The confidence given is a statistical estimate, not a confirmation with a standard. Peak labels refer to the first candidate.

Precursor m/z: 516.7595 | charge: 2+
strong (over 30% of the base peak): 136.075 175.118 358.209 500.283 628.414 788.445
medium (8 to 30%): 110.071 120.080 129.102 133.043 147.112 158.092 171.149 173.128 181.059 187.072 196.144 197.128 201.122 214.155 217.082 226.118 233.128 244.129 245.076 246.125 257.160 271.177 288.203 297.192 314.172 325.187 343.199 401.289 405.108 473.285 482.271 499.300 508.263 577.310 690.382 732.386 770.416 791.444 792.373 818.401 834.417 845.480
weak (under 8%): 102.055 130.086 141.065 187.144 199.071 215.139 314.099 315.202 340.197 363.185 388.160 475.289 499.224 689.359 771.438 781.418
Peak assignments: [(175.118, "y1 +R"), (288.203, "y2 +I"), (401.289, "y3 +L"), (628.414, "y5 +IN"), (788.445, "y6 +C[Carbamidomethyl]"), (245.076, "b2 +DE"), (405.108, "b3 +C[Carbamidomethyl]"), (158.092, "y1-NH3"), (271.177, "y2-NH3"), (217.082, "a2"), (102.055, "imm. E"), (133.043, "imm. C(cam)")]
ID: DEC[Carbamidomethyl]INLIR (99%)
PTMs: carbamidomethylation on C3
Formula: C42H73N13O15S
Monoisotopic mass: 1031.5070 Da
Precursor error: -2.5 ppm
Matched intensity: 30%
Bond coverage: 5 of 7
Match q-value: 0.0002
Protein match: Exocyst complex component SEC15 (SEC15, P22224)
Organism: Saccharomyces cerevisiae
Observed mass: 1031.504 Da

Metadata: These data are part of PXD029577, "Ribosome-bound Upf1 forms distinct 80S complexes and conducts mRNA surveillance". This one is from Saccharomyces cerevisiae. Experimental condition: method: Orbitrap Fusion Lumos, C-terminal FLAG tag dataset. The peptides come from proteins digested with trypsin.